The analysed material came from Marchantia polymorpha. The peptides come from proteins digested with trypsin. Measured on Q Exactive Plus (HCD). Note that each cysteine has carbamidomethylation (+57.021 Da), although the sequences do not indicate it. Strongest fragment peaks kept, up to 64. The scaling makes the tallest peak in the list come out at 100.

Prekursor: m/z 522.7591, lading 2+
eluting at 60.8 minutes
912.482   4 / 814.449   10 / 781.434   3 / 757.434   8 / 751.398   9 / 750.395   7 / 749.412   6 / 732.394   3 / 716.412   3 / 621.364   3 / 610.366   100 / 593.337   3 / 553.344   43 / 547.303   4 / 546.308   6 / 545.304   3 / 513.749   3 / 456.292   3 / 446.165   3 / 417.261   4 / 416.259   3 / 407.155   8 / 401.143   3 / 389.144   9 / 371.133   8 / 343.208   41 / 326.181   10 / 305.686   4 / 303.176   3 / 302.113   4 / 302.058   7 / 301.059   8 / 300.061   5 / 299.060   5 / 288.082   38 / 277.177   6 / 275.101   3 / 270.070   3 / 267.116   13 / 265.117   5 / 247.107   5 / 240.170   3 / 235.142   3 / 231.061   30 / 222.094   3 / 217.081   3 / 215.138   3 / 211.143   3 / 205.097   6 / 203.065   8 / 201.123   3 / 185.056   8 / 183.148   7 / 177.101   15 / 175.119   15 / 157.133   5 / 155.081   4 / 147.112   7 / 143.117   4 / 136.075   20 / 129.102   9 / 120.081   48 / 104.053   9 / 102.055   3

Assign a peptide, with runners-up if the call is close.
DDGFGPIPAR
Confidence in the match: 0.99

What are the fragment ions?
175.119 y1 +R, 343.208 y3 +PA, 456.292 y4 +I, 553.344 y5 +P, 277.177 y5 2+, 610.366 y6 +G, 305.686 y6 2+, 757.434 y7 +F, 814.449 y8 +G, 231.061 b2 +DD, 288.082 b3 +G, 326.181 y3-NH3, 593.337 y6-NH3, 270.070 b3-H2O, 203.065 a2, 513.749 precursor-H2O 2+, 155.081 internal GP, 177.101 internal GF-CO, 183.148 internal PI-CO, 205.097 internal GF, 211.143 internal PI, 120.081 imm F

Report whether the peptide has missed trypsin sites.
None present.